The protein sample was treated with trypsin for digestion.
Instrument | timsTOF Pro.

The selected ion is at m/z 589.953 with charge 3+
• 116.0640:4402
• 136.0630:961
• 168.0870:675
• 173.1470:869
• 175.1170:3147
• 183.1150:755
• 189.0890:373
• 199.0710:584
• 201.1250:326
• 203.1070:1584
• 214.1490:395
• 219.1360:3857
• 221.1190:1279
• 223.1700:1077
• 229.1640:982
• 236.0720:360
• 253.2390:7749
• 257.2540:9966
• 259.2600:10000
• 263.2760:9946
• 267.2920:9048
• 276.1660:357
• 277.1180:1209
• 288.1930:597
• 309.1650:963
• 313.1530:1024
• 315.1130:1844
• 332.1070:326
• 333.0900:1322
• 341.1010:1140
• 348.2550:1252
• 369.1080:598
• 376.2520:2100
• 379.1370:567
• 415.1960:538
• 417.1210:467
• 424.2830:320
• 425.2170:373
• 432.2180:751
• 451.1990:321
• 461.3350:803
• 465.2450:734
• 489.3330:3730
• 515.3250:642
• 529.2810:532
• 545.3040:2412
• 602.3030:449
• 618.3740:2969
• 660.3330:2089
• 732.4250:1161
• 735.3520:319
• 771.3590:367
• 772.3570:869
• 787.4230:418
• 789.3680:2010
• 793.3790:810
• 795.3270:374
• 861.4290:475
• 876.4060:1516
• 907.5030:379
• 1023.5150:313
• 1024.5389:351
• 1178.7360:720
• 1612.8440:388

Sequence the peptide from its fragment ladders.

Taking the precursor at m/z 589.953 with its charge of 3+, we get a neutral mass of 1766.837 Da.

y ions in order from the C-terminus, measured from water plus a proton (19.018):
y1 175.1170: +156.0992 = R
y3 432.2180: +257.1010 = a gap, perhaps A + W, or C(+57.02) + P, or E + Q
y4 545.3040: +113.0860 = L/I
y5 660.3330: +115.0290 = D
y6 789.3680: +129.0350 = E
y7 876.4060: +87.0380 = S
The whole peptide (MH+) lies 891.44 above the last y ion, matching a gap, not read here

From a start of one proton (1.007), the b ions read from the N-terminal end:
b1 376.2520: +375.2447 = A with the terminal +304.21
b2 489.3330: +113.0810 = L/I
b3 618.3740: +129.0410 = E
b4 732.4250: +114.0510 = N

b 732.4250 plus y 876.4060 differs from the neutral mass plus two protons by 160.02 = C(+57.02)

What the steps support is (tmtpro)-ALENC(cam)SEDL(257.1010 Da)R; they leave the rest open. Each L may be isoleucine.

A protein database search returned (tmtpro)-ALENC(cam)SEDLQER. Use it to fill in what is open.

The gap of 257.1010 is QE, calculated 257.101.
Whole peptide: calculated 1766.843 Da, measured 1766.837.

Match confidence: 0.99
Labelled peaks: y1 (175.1170), y3 (432.2180), y4 (545.3040), y5 (660.3330), y6 (789.3680), y7 (876.4060), b1 (376.2520), b2 (489.3330), b3 (618.3740), b4 (732.4250), y3-NH3 (415.1960), y6-H2O (771.3590), y6-NH3 (772.3570), a1 (348.2550), a2 (461.3350), SED internal (332.1070)